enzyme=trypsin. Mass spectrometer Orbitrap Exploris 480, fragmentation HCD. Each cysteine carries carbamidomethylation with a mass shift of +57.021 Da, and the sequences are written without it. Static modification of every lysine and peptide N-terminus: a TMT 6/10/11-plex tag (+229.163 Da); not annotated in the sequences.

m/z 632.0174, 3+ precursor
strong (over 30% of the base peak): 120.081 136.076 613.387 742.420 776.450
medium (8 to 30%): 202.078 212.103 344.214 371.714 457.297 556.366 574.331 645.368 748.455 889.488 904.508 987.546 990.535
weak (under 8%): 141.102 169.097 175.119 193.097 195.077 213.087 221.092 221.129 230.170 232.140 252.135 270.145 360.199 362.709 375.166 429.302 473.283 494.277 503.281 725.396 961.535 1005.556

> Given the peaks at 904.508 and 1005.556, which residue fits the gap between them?
Taking the difference yields 101.048, in agreement with threonine (T), residue mass 101.048.

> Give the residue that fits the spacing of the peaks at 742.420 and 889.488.
Gap of 147.068 observed, consistent with residue mass 147.068 for phenylalanine (F).

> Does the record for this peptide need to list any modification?
No.

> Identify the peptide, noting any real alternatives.
NIVGYQTFPATIQGR [0.99]

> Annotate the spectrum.
120.081 is imm F; 136.076 is imm Y; 141.102 is int. PA-CO; 169.097 is int. PA; 175.119 is y1; 193.097 is int. GY-CO; 221.092 is int. GY; 230.170 is cleaved tag; 232.140 is y2; 252.135 is int. PAT-H2O; 270.145 is int. PAT; 344.214 is b1; 360.199 is y3; 362.709 is y7-H2O 2+; 371.714 is y7 2+; 429.302 is a2; 457.297 is b2; 473.283 is y4; 556.366 is b3; 574.331 is y5; 613.387 is b4; 645.368 is y6; 725.396 is y7-NH3; 742.420 is y7; 748.455 is a5; 776.450 is b5; 889.488 is y8; 904.508 is b6; 987.546 is b7-H2O; 990.535 is y9; 1005.556 is b7

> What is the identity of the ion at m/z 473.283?
For m/z 473.283, the assignment is y4: the last 4 residues (IQGR), charge 1+.